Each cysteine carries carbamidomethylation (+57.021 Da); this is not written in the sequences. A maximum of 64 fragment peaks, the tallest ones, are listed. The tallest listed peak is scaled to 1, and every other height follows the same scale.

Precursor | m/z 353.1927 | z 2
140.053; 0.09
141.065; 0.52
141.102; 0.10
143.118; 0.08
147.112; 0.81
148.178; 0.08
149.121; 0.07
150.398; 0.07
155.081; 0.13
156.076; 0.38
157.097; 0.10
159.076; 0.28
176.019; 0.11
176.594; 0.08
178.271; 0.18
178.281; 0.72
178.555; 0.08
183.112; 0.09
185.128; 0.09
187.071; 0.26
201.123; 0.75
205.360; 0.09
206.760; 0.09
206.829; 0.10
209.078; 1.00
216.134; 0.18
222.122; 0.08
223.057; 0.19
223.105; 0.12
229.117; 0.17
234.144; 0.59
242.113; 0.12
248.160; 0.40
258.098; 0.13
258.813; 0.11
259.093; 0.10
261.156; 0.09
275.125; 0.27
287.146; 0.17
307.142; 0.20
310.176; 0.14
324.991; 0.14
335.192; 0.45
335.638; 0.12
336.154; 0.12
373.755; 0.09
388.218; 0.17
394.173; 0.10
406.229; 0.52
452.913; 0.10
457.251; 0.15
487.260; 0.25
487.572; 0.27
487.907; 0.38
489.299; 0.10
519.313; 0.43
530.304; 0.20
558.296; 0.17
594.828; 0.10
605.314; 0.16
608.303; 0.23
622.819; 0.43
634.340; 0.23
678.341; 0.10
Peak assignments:
* 147.112 = y1 +K
* 234.144 = y2 +S
* 335.192 = y3 +T
* 406.229 = y4 +A
* 519.313 = y5 +I
* 634.340 = y6 +D
* 187.071 = b2 +AD
* 216.134 = y2-H2O
* 388.218 = y4-H2O
* 159.076 = a2
Best candidate: ADIATSK
Estimated confidence: secure, 99%
Modifications: none
Elemental formula: C29H52N8O12
Explained intensity: 27%

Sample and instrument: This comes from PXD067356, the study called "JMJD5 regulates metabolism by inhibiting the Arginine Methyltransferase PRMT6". Organisms in this study: Homo sapiens and Mus musculus. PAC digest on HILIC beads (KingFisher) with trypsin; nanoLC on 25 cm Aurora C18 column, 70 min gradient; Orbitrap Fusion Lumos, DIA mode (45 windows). Sample conditions: genotype: JMJD5 catalytically dead mutant. Peptides were produced with trypsin as the protease. Which instrument and fragmentation? Orbitrap Fusion Lumos and HCD.